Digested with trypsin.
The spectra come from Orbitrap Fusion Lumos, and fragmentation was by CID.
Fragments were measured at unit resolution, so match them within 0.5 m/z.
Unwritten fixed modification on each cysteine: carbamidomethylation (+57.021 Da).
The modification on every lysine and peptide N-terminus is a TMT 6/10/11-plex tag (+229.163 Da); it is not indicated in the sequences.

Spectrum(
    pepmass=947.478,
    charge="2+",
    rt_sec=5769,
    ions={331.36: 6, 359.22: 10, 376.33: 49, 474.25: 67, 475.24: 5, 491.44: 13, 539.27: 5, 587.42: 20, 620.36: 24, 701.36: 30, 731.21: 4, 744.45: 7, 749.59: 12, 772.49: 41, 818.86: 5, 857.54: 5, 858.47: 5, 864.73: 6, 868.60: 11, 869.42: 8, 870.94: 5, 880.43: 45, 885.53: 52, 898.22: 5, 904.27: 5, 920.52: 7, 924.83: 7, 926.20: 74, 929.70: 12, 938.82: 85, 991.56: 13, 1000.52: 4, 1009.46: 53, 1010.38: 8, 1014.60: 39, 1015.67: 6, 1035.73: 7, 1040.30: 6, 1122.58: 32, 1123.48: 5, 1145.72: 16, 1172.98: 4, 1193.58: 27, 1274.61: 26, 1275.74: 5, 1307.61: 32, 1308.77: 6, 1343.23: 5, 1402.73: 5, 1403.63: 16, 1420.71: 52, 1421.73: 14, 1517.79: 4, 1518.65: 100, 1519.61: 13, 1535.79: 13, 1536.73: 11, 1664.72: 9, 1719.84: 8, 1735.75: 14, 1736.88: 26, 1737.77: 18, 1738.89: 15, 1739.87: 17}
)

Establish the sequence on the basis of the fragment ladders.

For the precursor at m/z 947.478 in charge state 2+, the neutral mass is 1892.941 Da.

y series, C-terminal end first, starting from the mass of water plus a proton (19.018):
y1 376.33: +357.31 = K(+229.16)
y2 491.44: +115.11 = D
y3 620.36: +128.92 = E
y4 749.59: +129.23 = E
y5 880.43: +130.84 = M
y6 1009.46: +129.03 = E
y7 1122.58: +113.12 = L/I
y8 1193.58: +71.00 = A
y9 1307.61: +114.03 = N
y10 1420.71: +113.10 = L/I
y11 1535.79: +115.08 = D
From the last y ion up to MH+: 358.16 = E with the terminal +229.16

Start at 1.007 (a proton) and follow the b series from the N-terminus:
b1 359.22: +358.21 = E with the terminal +229.16
b2 474.25: +115.03 = D
b3 587.42: +113.17 = L/I
b4 701.36: +113.94 = N
b5 772.49: +71.13 = A
b6 885.53: +113.04 = L/I
b7 1014.60: +129.07 = E
b8 1145.72: +131.12 = M
b9 1274.61: +128.89 = E
b10 1403.63: +129.02 = E
b11 1518.65: +115.02 = D
Subtracting water and the last b ion from MH+: 357.29 = K(+229.16)

The spectrum is assigned to EDINAIEMEEDK, calculated mass 1892.944 Da. Note that the steps do not separate L from I.

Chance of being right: 0.99
Peak identities: 331.36 = a1 | 359.22 = b1 | 376.33 = y1 | 474.25 = b2 | 475.24 = b2 13C | 491.44 = y2 | 587.42 = b3 | 620.36 = y3 | 701.36 = b4 | 744.45 = a5 | 749.59 = y4 | 772.49 = b5 | 857.54 = a6 | 868.60 = b6-NH3 | 880.43 = y5 | 885.53 = b6 | 938.82 = p-H2O^2+ | 991.56 = y6-H2O | 1009.46 = y6 | 1010.38 = y6 13C | 1014.60 = b7 | 1015.67 = b7 13C | 1122.58 = y7 | 1123.48 = y7 13C | 1145.72 = b8 | 1193.58 = y8 | 1274.61 = b9 | 1275.74 = b9 13C | 1307.61 = y9 | 1308.77 = y9 13C | 1402.73 = y10-H2O | 1403.63 = b10 | 1420.71 = y10 | 1421.73 = y10 13C | 1517.79 = y11-H2O | 1518.65 = b11 | 1519.61 = b11 13C | 1535.79 = y11 | 1536.73 = y11 13C